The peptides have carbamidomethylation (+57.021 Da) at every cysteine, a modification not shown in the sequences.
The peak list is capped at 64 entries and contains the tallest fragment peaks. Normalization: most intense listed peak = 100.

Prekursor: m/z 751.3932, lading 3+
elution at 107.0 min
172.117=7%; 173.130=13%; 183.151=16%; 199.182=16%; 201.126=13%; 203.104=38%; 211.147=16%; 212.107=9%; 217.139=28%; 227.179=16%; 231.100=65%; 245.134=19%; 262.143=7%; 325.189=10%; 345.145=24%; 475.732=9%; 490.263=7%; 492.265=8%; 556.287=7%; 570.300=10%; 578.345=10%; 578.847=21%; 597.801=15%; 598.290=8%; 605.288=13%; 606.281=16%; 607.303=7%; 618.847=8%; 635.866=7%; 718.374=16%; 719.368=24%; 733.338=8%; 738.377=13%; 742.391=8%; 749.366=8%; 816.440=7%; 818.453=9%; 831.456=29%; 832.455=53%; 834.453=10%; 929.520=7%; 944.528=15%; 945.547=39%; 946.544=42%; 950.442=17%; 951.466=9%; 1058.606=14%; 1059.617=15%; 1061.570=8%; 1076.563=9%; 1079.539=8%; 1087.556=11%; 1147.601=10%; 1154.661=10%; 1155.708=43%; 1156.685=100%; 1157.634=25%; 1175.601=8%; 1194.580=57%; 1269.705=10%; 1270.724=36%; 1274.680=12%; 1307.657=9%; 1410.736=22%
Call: MILGVCASIIPFPDHNQSPR
Est. probability: 85%
Elemental formula: C99H158N28O28S2
Precursor error: +14.9 ppm
Matched intensity: 17%
Cleavages seen: 5 of 19
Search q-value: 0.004
Protein: DNA-directed RNA polymerase II subunit RPB2 (POLR2B, P30876)
Specificity: one end was not made by the enzyme
Stretches of unproven order: M1-I2, L3-I9, P11-F12, P13-D14, H15-R20
Peaks accounted for: a2 217.139; b2 245.134; y8++ 475.732; y10++ 597.801; y6 738.377; y8 950.442; b10 1058.606; b10 iso1 1059.617; y10 1194.580; y11 1307.657

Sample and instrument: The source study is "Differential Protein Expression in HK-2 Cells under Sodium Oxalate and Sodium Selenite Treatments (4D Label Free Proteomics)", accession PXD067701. Organism(s): Homo sapiens. Sample conditions: strain: HK-2; material: cells. Peptides were produced with trypsin as the protease. MS instrument: Q Exactive | fragmentation: HCD.